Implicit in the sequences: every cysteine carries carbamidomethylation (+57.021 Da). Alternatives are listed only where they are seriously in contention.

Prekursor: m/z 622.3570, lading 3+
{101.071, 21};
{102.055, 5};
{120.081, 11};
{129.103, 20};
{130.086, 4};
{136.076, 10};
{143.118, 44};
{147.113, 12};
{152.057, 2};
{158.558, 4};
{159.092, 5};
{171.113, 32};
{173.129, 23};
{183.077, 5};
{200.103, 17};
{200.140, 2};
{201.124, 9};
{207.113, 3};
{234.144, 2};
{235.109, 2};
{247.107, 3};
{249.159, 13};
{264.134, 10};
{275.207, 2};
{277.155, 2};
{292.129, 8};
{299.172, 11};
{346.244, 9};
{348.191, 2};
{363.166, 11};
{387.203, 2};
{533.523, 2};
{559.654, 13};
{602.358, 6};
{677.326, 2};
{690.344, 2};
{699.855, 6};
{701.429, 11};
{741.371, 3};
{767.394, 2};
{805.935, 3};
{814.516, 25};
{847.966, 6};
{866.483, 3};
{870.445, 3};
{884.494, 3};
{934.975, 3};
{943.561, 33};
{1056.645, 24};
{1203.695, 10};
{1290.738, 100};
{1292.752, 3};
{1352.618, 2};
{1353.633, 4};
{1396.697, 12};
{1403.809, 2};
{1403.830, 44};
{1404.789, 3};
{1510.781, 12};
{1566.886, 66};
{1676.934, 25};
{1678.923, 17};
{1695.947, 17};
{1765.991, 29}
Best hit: VAQYISFLELNQIAKK [secure, 99%]
PTMs: none
Precursor mass error: +1.8 ppm
Organism: Escherichia coli
Residues whose order the peaks leave open: N11-I13
Labelled peaks: {"y1": 147.113, "y2": 275.207, "y3": 346.244, "y6": 701.429, "y7": 814.516, "y8": 943.561, "y9": 1056.645, "y10": 1203.695, "y10²⁺": 602.358, "y11": 1290.738, "y12": 1403.830, "y13": 1566.886, "y14²⁺": 847.966, "y15": 1765.991, "b2": 171.113, "b3": 299.172, "y1-H2O": 129.103, "y1-NH3": 130.086, "y14-H2O": 1676.934, "a2": 143.118, "internal-IS-CO": 173.129, "internal-AQ": 200.103, "internal-AK": 200.140, "internal-IS": 201.124, "internal-SF-CO": 207.113, "internal-SF": 235.109, "internal-YI-CO": 249.159, "internal-QY-CO": 264.134, "internal-YI": 277.155, "internal-QY": 292.129, "internal-ISF": 348.191, "internal-AQY": 363.166, "imm(Q)": 101.071, "imm(E)": 102.055, "imm(F)": 120.081, "imm(Y)": 136.076}

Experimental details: The sample originates from Escherichia coli. The study asks which proteins localize E. coli mRNAs to the cell poles. Polar transcripts tagged with MS2 binding sites, or an untagged binding-site control, were expressed in a minicell-producing strain. Proteins bound to MS2-GFP were pulled down from purified minicells with anti-GFP and identified by LC-MS/MS. Conditions of this sample: strain: chi1488 (minicell-producing); material: minicells (cell poles); extract: anti-GFP pull-down of MS2-GFP-bound RNA, on-bead tryptic digest. Peptides were generated by digestion with trypsin. Instrument | Q Exactive Plus. Fragment peaks have been charge-reduced to 1+ wherever their charge could be determined.